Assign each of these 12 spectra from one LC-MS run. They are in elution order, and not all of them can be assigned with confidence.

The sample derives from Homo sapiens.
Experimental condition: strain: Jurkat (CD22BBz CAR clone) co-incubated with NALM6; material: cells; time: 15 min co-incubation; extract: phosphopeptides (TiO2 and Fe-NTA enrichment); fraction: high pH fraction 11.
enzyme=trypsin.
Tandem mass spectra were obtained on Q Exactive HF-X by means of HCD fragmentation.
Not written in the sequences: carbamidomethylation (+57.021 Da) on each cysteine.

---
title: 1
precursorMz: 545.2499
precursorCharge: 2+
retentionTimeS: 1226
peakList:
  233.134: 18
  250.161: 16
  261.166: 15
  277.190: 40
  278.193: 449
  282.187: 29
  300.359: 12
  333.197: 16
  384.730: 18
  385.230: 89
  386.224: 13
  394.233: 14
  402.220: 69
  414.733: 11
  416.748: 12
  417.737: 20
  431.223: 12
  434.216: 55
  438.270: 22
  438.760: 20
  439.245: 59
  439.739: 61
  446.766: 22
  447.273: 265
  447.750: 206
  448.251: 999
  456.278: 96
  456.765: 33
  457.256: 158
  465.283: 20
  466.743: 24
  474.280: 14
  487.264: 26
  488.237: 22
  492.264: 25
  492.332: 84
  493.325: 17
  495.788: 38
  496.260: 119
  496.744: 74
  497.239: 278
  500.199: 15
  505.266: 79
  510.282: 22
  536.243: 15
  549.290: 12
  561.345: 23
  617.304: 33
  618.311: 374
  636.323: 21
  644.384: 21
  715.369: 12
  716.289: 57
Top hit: SR[+6.0201]T[+79.9663]S[+79.9663]PITR[+6.0201]
Assignment confidence: likely, 70%
Precursor neutral mass: 1088.485 Da
Peak assignments:
233.13: b2-17
250.16: b2
282.19: y2
333.20: b3-98
492.33: y4
496.26: precursor-98(2+)
500.20: b4-98
536.24: precursor-18(2+)
561.35: y5-98

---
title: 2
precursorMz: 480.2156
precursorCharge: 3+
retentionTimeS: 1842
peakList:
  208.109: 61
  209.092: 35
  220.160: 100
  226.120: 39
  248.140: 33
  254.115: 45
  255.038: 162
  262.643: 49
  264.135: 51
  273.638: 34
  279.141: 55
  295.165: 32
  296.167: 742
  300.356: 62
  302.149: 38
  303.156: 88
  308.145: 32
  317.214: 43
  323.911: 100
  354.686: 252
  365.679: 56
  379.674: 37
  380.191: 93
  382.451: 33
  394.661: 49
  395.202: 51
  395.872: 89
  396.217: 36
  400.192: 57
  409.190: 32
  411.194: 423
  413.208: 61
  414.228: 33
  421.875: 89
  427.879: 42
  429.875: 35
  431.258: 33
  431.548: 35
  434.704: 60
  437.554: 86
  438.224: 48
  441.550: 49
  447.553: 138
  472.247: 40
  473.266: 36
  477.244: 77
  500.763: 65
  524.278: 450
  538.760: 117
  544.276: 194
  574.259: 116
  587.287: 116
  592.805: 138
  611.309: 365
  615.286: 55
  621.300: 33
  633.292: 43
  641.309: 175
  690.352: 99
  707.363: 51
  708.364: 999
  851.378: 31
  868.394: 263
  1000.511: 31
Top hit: SS[+79.9663]PSK[+4.0251]CPSLDDR[+6.0201]
Assignment confidence: likely, 75%
Alternatives: S[+79.9663]SPSK[+4.0251]CPSLDDR[+6.0201] (long shot, 25%)
The peaks do not settle the modification site.
From protein: Breast cancer type 1 susceptibility protein (BRCA1, P38398)
Precursor neutral mass: 1437.625 Da
Peak assignments (best match):
220.16: internal SK[+4.0251]
254.12: b3-98
255.04: b2
262.64: y4(2+)
279.14: y2-17
296.17: y2
317.21: internal PSK[+4.0251]
354.69: y6(2+)
365.68: b7-98(2+)
380.19: internal SK[+4.0251]C
409.19: b8-98(2+)
411.19: y3
434.70: y7(2+)
447.55: precursor-98(3+)
473.27: b5-98
477.24: internal PSK[+4.0251]C
500.76: y8(2+)
524.28: y4
544.28: y9(2+)
592.81: y10(2+)
611.31: y5
633.29: b6-98
690.35: y6-18
708.36: y6
851.38: y7-17
868.39: y7
1000.51: y8

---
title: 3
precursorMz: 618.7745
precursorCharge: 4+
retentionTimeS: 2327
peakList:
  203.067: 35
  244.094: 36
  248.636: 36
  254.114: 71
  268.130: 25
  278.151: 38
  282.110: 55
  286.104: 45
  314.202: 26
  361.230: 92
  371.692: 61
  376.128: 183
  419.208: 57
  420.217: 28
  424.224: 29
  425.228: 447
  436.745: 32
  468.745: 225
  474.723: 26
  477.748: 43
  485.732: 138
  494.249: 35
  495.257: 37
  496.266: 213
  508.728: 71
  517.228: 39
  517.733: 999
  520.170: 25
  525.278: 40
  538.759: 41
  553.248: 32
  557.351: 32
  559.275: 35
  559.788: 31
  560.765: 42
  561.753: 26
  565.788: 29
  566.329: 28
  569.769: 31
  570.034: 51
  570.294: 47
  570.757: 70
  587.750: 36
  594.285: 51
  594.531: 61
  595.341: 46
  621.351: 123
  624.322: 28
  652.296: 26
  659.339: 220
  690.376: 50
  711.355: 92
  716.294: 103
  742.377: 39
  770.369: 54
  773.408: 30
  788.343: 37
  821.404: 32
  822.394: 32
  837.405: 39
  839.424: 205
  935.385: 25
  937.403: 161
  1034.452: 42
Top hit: T[+79.9663]PSVAKS[+79.9663]PEAKS[+79.9663]PLQSQPHSR
Assignment confidence: toss-up, 60%
Alternatives: TPS[+79.9663]VAKS[+79.9663]PEAKS[+79.9663]PLQSQPHSR (long shot, 25%)
The peaks do not settle the modification site.
From protein: Ena/VASP-like protein (EVL, Q9UI08)
Precursor neutral mass: 2471.069 Da
Peak assignments (best match):
248.64: y4(2+)
268.13: b3-98
420.22: y7(2+)
496.27: y4
525.28: y9(2+)
559.79: y10-98(2+)
566.33: b6-98
594.29: precursor-98(4+)
594.53: precursor-98(4+) 13C
624.32: y5
711.36: y6
821.40: y14(2+)
822.39: y7-17
839.42: y7

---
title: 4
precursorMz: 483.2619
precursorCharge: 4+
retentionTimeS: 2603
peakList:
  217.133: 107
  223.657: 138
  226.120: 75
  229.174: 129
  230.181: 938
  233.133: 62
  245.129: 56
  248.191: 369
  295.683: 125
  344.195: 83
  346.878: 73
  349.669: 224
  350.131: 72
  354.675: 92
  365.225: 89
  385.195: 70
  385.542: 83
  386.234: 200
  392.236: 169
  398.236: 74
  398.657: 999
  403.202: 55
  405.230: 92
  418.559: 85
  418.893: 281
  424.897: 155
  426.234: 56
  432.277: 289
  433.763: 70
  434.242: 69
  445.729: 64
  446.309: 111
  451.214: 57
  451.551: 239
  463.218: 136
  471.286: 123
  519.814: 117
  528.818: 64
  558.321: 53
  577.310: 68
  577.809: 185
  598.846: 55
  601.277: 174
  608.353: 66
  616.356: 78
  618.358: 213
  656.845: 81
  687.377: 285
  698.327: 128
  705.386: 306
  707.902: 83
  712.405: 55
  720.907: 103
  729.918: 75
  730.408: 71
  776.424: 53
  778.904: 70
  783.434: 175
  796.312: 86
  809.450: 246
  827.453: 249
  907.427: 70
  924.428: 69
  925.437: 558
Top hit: SGPK[+4.0251]PFSAPK[+4.0251]PQTS[+79.9663]PSPK[+4.0251]
Assignment confidence: very likely, 85%
Alternatives: SGPK[+4.0251]PFSAPK[+4.0251]PQT[+79.9663]SPSPK[+4.0251] (long shot, 10%)
The peaks do not settle the modification site.
Modifications: a SILAC label on K4, a SILAC label on K10, phosphorylation on S14 and a SILAC label on K18
Precursor error: +1.8 ppm
From protein: Adenylyl cyclase-associated protein 1 (CAP1, Q01518)
Precursor neutral mass: 1929.018 Da
Residues the ladder does not order: S1-K4, P9-K10, P11-S14, P15-S16, P17-K18
Peak assignments (best match):
230.18: y2-18
248.19: y2
344.20: b7-18(2+)
385.54: y10(3+)
432.28: y4
463.22: y8(2+)
471.29: b5
528.82: y10-98(2+)
577.81: y10(2+)
618.36: b6
656.85: y12(2+)
687.38: b7-18
705.39: b7
729.92: y14-98(2+)
730.41: y7-98
776.42: b8
778.90: y14(2+)
827.45: y8-98
907.43: y8-18
925.44: y8

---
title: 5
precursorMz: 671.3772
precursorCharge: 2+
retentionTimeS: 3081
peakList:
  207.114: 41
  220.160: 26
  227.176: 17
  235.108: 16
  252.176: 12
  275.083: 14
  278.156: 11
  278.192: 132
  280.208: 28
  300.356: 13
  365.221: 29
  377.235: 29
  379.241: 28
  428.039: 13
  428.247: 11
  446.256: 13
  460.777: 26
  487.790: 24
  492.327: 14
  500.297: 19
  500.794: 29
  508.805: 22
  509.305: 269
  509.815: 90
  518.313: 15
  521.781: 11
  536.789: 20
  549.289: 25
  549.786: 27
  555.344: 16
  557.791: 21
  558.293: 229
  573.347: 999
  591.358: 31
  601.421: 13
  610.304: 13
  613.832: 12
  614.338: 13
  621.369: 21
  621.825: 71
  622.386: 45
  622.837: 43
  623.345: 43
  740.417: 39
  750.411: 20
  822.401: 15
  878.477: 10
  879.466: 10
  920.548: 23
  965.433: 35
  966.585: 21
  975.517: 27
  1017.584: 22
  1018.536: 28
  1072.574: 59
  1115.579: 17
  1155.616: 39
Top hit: LLPPVGTGR[+6.0201]S[+79.9663]PR[+6.0201]
Assignment confidence: toss-up, 60%
Alternatives: LLPPVGT[+79.9663]GR[+6.0201]SPR[+6.0201] (long shot, 15%)
The peaks do not settle the modification site.
Precursor neutral mass: 1340.740 Da
Peak assignments (best match):
227.18: b2
278.19: y2
460.78: y9-98(2+)
509.31: y10-98(2+)
549.29: y10-18(2+)
549.79: y10-18(2+) 13C
558.29: y10(2+)
622.39: precursor-98(2+)
822.40: y7
920.55: y9-98
966.59: b10-98
1115.58: y10

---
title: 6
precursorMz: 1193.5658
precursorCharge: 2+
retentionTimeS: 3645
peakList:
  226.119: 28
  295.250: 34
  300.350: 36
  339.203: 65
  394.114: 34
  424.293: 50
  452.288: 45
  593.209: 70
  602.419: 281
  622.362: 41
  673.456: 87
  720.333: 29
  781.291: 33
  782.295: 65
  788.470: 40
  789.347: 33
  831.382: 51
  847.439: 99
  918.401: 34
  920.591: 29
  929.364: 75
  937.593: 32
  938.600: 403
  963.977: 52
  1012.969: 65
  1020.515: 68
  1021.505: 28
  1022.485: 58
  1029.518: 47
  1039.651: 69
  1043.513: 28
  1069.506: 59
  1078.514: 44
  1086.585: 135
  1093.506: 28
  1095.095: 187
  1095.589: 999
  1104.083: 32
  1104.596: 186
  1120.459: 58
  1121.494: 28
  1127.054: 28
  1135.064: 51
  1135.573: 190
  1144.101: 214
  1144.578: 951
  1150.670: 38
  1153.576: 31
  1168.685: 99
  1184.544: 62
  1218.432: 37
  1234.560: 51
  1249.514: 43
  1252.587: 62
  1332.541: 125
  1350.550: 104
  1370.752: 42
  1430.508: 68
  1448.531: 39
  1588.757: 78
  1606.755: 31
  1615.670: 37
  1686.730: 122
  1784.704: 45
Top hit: K[+4.0251]R[+6.0201]ES[+79.9663]ES[+79.9663]ESDETPPAAPQLIK[+4.0251]
Assignment confidence: near certain, 98%
Modifications: a SILAC label on K1, a heavy SILAC label on R2, phosphorylation on S4, phosphorylation on S6 and a SILAC label on K20
Precursor error: +5.1 ppm
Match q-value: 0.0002
From protein: H/ACA ribonucleoprotein complex subunit DKC1 (DKC1, O60832)
Precursor neutral mass: 2385.117 Da
Residues the ladder does not order: K1-R2, S4-E5, S6-E7, S8-D9, P12-A14, P16-K20
Peak assignments:
226.12: internal PQ
295.25: b2
339.20: internal PQL
424.29: b3
452.29: internal PQLI
602.42: y5
622.36: b5-98
673.46: y6
720.33: b5
789.35: b6-98
918.40: b7-98
938.60: y9
1012.97: b18-98(2+)
1039.65: y10
1069.51: b19-98(2+)
1078.51: y19-98(2+)
1120.46: b9-98
1144.58: precursor-98(2+)
1150.67: y11-18
1168.69: y11
1218.43: b9
1249.51: b10-98
1350.55: b11-98
1370.75: y13
1430.51: b11-18
1448.53: b11
1686.73: b15-98
1784.70: b15

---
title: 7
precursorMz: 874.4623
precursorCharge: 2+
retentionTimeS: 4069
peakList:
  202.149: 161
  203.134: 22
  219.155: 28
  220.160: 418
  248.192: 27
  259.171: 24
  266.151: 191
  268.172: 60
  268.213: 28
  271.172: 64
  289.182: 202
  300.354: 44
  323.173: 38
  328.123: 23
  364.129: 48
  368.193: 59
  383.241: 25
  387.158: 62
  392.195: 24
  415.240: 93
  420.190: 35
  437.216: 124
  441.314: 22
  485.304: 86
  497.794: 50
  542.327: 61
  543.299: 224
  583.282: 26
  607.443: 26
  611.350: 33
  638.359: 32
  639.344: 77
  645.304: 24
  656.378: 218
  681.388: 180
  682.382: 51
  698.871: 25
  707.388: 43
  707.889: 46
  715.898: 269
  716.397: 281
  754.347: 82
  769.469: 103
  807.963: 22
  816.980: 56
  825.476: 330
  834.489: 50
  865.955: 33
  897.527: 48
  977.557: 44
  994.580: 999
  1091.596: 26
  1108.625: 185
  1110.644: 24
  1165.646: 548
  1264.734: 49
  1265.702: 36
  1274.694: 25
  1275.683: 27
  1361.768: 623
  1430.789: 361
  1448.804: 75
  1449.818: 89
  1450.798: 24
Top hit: SK[+4.0251]S[+79.9663]PVGNPQLIQFSR[+6.0201]
Assignment confidence: near certain, 99%
Modifications: a SILAC label on K2, phosphorylation on S3 and a heavy SILAC label on R15
Precursor error: +2.1 ppm
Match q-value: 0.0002
From protein: Meiosis regulator and mRNA stability factor 1 (MARF1, Q9Y4F3)
Precursor neutral mass: 1746.910 Da
Residues the ladder does not order: S1-K2, P4-V5, S14-R15
Peak assignments:
202.15: b2-18
203.13: b2-17
220.16: b2
268.17: y2
289.18: b3-98
364.13: internal S[+79.9663]PV
368.19: internal PVGN
387.16: b3
415.24: y3
485.30: b5-98
497.79: y8(2+)
542.33: b6-98
543.30: y4
583.28: b5
656.38: y5
681.39: y12(2+)
715.90: y13-98(2+)
716.40: y13-98(2+) 13C
754.35: b7
769.47: y6
825.48: precursor-98(2+)
865.96: precursor-17(2+)
897.53: y7
977.56: y8-17
994.58: y8
1091.60: y9-17
1108.63: y9
1165.65: y10
1361.77: y12
1430.79: y13-98

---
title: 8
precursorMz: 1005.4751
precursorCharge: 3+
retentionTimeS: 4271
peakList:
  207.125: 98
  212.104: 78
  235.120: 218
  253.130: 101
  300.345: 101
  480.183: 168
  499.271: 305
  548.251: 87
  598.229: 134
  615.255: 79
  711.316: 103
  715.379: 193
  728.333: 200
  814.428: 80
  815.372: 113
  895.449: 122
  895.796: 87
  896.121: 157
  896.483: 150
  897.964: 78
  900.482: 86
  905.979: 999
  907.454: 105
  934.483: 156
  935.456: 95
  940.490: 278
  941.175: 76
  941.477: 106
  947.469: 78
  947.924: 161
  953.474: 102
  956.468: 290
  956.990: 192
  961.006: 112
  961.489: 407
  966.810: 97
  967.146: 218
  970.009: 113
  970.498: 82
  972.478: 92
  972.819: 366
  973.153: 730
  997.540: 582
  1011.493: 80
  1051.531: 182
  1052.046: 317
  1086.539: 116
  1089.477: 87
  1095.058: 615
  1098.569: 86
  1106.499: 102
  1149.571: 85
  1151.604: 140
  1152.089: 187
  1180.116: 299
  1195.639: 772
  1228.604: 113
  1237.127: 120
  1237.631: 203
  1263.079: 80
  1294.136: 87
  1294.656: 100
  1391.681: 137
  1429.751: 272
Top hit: YS[+79.9663]PNNGLSYQPNGLPHPTPPPPQHYR[+6.0201]
Assignment confidence: near certain, 99%
Modifications: phosphorylation on S2 and a heavy SILAC label on R26
Precursor error: +2.2 ppm
From protein: Protein CBFA2T1 (RUNX1T1, Q06455)
Precursor neutral mass: 3013.403 Da
Residues the ladder does not order: Y1-N4, P11-L14, P15-H16, P21-R26
Peak assignments:
207.13: internal PH-28
212.10: internal PN
235.12: internal PH
499.27: y8(2+)
615.26: b6-98
715.38: y12(2+)
728.33: b7-98
815.37: b8-98
900.48: y7
905.98: y16(2+)
961.01: y17-18(2+)
961.49: y17-17(2+)
970.01: y17(2+)
972.82: precursor-98(3+)
973.15: precursor-98(3+) 13C
997.54: y8
1051.53: y18(2+)
1086.54: y19-17(2+)
1095.06: y19(2+)
1098.57: y9
1106.50: b20(2+)
1151.60: y20(2+)
1180.12: y21(2+)
1195.64: y10
1228.60: y22-17(2+)
1237.13: y22(2+)
1237.63: y22(2+) 13C
1429.75: y12

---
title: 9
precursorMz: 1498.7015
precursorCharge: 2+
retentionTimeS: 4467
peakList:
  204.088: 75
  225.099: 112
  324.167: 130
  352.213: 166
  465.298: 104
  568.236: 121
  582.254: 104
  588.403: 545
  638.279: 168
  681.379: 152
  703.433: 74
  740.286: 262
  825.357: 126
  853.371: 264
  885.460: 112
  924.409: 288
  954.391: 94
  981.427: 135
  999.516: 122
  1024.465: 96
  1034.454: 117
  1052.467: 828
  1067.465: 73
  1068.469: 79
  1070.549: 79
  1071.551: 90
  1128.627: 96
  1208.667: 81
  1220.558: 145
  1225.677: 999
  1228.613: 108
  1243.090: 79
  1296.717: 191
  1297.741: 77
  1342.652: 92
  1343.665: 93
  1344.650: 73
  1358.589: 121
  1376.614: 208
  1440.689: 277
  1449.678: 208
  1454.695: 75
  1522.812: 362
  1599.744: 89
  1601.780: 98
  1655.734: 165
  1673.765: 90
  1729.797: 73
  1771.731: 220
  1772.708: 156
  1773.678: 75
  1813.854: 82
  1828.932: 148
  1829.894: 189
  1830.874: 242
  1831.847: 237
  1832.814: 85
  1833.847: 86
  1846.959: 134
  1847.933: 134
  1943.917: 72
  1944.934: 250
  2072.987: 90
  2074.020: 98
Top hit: SHVEDGDIAGAPASS[+79.9663]PEAPPAEQDPVQLK[+4.0251]
Assignment confidence: very likely, 85%
Alternatives: SHVEDGDIAGAPAS[+79.9663]SPEAPPAEQDPVQLK[+4.0251] (long shot, 10%)
The peaks do not settle the modification site.
Modifications: phosphorylation on S15 and a SILAC label on K29
Precursor error: +4.5 ppm
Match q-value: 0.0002
From protein: Ribosome-binding protein 1 (RRBP1, Q9P2E9)
Precursor neutral mass: 2995.388 Da
Residues the ladder does not order: S1-H2, E4-D5, G6-D7, P12-A13, S14-S15, P16-E17, P20-Q23, P25-K29
Peak assignments (best match):
225.10: b2
324.17: b3
568.24: b5
588.40: y5
638.28: internal PPAEQD
703.43: y6
740.29: b7
853.37: b8
924.41: b9
981.43: b10
1034.45: b11-18
1052.47: b11
1128.63: y10
1220.56: b13
1225.68: y11
1296.72: y12
1358.59: b27-17(2+)
1376.61: b15-98
1522.81: y14
1771.73: b18
1846.96: y18-98
1944.93: y18
2072.99: y20

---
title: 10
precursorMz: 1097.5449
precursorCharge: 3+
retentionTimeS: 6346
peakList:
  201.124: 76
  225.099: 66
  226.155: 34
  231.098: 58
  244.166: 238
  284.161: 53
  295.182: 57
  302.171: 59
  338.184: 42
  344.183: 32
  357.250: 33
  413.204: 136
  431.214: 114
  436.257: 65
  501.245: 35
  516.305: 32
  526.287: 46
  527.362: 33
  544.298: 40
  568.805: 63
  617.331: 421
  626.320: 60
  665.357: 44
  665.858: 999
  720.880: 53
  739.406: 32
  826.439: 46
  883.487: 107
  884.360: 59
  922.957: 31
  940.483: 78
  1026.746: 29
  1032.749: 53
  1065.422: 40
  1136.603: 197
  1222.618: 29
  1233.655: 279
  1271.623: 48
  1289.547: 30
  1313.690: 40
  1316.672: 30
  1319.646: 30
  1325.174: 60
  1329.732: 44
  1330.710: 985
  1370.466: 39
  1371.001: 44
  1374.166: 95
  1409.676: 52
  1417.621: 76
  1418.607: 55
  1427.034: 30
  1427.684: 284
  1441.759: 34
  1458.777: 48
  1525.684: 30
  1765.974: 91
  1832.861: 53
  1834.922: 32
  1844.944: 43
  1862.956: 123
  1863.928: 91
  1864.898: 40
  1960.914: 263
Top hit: SLTEISTDFDR[+6.0201]SS[+79.9663]PPLQPPPVNSLTTENR[+6.0201]
Assignment confidence: likely, 80%
Alternatives: SLTEISTDFDR[+6.0201]S[+79.9663]SPPLQPPPVNSLTTENR[+6.0201] (long shot, 15%)
The peaks do not settle the modification site.
From protein: Ubiquitin carboxyl-terminal hydrolase CYLD (CYLD, Q9NQC7)
Precursor neutral mass: 3289.613 Da
Peak assignments (best match):
201.12: b2
231.10: internal TE
284.16: b3-18
295.18: y2
302.17: b3
344.18: internal LTE
413.20: b4-18
431.21: b4
436.26: internal PPLQ
516.31: a5
526.29: b5-18
544.30: b5
568.81: y10(2+)
617.33: y11(2+)
626.32: y5
665.86: y12(2+)
720.88: y13-18(2+)
739.41: y6
826.44: y7
883.49: y16(2+)
940.48: y8
1136.60: y10
1222.62: y21(2+)
1233.66: y11
1271.62: b11
1313.69: y12-17
1325.17: y24-98(2+)
1330.71: y12
1374.17: y24(2+)
1427.68: b13-98
1458.78: y13
1765.97: y16
1832.86: b16
1960.91: b17

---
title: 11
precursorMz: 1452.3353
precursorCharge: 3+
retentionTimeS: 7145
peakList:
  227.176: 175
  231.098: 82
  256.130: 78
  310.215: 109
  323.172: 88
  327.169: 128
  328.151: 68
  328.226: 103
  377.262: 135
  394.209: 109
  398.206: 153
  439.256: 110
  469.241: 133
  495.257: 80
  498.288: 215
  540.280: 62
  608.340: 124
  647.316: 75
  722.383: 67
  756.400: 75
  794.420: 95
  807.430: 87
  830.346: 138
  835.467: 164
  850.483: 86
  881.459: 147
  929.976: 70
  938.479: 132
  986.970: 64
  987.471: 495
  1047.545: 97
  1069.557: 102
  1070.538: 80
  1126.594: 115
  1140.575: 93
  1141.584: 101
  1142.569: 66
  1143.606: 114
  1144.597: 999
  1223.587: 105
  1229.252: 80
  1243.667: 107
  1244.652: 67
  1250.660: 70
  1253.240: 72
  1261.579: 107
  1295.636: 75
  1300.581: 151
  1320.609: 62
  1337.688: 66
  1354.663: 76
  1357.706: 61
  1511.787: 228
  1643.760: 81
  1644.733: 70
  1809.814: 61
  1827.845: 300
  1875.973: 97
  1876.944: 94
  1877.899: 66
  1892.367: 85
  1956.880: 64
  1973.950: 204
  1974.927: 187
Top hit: LITEPPQATLWS[+79.9663]PSMVCGMTTPPTS[+79.9663]PGNVPPDLSHPYSK[+4.0251]
Assignment confidence: toss-up, 60%
Alternatives: LITEPPQATLWSPS[+79.9663]MVCGMTTPPTS[+79.9663]PGNVPPDLSHPYSK[+4.0251] (long shot, 10%); LITEPPQAT[+79.9663]LWSPSMVCGMTTPPTS[+79.9663]PGNVPPDLSHPYSK[+4.0251] (long shot, 5%); LITEPPQATLWSPSMVCGMTT[+79.9663]PPTS[+79.9663]PGNVPPDLSHPYSK[+4.0251] (long shot, 5%)
The peaks do not settle the modification site.
Precursor neutral mass: 4353.984 Da
Peak assignments (best match):
227.18: b2
231.10: internal TE
310.22: b3-18
323.17: internal PPQ
328.15: internal TEP
328.23: b3
394.21: internal PPQA
398.21: internal PQAT
439.26: b4-18
495.26: internal PPQAT
498.29: y4
608.34: internal PPQATL
647.32: internal PPDLSH
722.38: y6
756.40: y14(2+)
835.47: y7
850.48: b8
938.48: y18-98(2+)
987.47: y18(2+)
1047.55: y9
1126.59: y10-18
1144.60: y10
1243.67: y11
1357.71: y12
1511.79: y14
1875.97: y18-98
1892.37: y34-18(2+)
1956.88: y18-17
1973.95: y18

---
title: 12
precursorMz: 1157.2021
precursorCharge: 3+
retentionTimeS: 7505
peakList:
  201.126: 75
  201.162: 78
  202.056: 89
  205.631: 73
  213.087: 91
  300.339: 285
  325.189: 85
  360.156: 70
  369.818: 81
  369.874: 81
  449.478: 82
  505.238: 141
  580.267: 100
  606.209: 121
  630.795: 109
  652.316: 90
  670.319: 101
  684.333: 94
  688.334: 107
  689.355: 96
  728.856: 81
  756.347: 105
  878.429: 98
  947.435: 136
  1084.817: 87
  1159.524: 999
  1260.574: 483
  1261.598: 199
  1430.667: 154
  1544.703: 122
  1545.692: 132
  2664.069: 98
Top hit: QMDTVLSSS[+79.9663]PDVLFDPINGLTPDEEALSNER
Assignment confidence: likely, 65%
Alternatives: QMDTVLSS[+79.9663]SPDVLFDPINGLTPDEEALSNER (long shot, 15%); QMDTVLS[+79.9663]SSPDVLFDPINGLTPDEEALSNER (long shot, 10%)
The peaks do not settle the modification site.
From protein: NEDD4-binding protein 1 (N4BP1, O75113)
Precursor neutral mass: 3468.584 Da
Peak assignments (best match):
213.09: internal PD
325.19: internal PIN
360.16: internal FDP
505.24: y4
580.27: y10(2+)
630.80: y11(2+)
670.32: b6-18
688.33: b6
689.36: y6
947.44: y8
1159.52: y10
1260.57: y11
1430.67: y13
1544.70: y14